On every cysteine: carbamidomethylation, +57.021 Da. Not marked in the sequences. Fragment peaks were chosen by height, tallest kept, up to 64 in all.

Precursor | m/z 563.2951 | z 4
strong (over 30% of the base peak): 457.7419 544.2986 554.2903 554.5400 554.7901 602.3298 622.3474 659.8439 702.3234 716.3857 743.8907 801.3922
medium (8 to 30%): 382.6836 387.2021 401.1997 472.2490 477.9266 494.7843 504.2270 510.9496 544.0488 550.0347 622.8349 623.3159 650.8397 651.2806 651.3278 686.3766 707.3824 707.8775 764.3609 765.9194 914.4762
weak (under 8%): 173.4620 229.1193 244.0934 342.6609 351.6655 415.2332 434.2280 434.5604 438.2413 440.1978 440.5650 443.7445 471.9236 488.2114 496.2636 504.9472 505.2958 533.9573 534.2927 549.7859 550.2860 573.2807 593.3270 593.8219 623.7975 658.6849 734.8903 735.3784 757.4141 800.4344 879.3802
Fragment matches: y7^2 438.2413 | y8^2 494.7843 | y10^2 602.3298 | y11^2 659.8439 | y12^2 716.3857 | y12^3 477.9266 | y13^2 765.9194 | y13^3 510.9496 | y17^3 658.6849 | y10-18^2 593.3270 | y10-17^2 593.8219 | y11-18^2 650.8397 | y11-17^2 651.3278 | y12-18^2 707.3824 | y12-17^2 707.8775 | y13-17^2 757.4141 | b5-18 573.2807 | b6-18 702.3234 | b6-18^2 351.6655 | b7-18 801.3922 | b7-18^2 401.1997 | b8-18 914.4762 | b8-18^2 457.7419 | internal-EV 229.1193 | internal-RTE 387.2021
Proposed peptide: EFGRTEVIDNTLNPDFVRK
Estimated probability: 0.90
Close rivals: nothing close
Molecular formula: C99H156N28O32
Error: +3.2 ppm
Matched intensity: 50%
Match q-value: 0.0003
Residues the ladder does not order: E1-F2, G3-E6, N10-T11, N13-K19

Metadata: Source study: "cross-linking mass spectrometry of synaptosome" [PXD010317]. The biological source of the sample is Mus musculus. The sample: run type: fraction series; strain: C57BL/6; material: cerebellum; extract: synaptosome fraction; treatment: DSSO cross-linking; fraction: SCX fraction 19. Protease: trypsin. How were the spectra acquired? On LTQ Orbitrap Elite, using CID.